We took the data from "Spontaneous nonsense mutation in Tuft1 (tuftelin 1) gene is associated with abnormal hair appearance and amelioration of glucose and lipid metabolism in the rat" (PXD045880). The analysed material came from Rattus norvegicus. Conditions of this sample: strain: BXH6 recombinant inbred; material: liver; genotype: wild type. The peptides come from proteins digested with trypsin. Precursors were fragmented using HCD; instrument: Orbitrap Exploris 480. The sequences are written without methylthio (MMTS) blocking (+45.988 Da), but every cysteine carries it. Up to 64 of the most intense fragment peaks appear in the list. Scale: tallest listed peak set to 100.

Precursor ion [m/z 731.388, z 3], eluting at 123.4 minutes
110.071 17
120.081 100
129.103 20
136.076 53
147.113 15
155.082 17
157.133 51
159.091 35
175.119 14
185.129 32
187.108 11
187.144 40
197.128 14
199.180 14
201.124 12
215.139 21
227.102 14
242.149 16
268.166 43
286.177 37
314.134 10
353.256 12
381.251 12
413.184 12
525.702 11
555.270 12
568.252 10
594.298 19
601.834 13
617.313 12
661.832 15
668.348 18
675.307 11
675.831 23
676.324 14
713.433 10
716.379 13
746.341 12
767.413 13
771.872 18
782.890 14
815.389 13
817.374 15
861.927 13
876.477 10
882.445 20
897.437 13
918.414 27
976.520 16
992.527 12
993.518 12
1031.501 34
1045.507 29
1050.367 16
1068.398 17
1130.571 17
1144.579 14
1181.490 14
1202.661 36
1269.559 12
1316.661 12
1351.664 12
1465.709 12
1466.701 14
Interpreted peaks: Imm-H = 110.07, y1-H2O = 129.10, Imm-Y = 136.08, y1 = 147.11, a2 = 157.13, b2 = 185.13, b3-H2O = 268.17, b3 = 286.18, b4-H2O = 381.25, y10++ = 601.83, y5 = 617.31, y11++ = 676.32, y6 = 716.38, y13++ = 782.89, y15++ = 861.93, y16++ = 897.44, y8 = 992.53, y10 = 1202.66, y11 = 1351.66, y12 = 1465.71, y12 isotope = 1466.70
Peptide: AITIASAVNCPLYIVHVM[+15.9949]SK (confidence 90%)
PTMs: oxidation on M18 | Formula: C97H162N24O27S3 | Explained intensity: 37% | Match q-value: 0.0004 | From protein: Dihydropyrimidinase (Dpys, Q63150) | Location: 233-252 | Organism: Rattus norvegicus | Observed mass: 2191.142 Da | Order not shown by the fragments: A1-I2, S6-A7, P11-L12, Y13-I14, H16-S19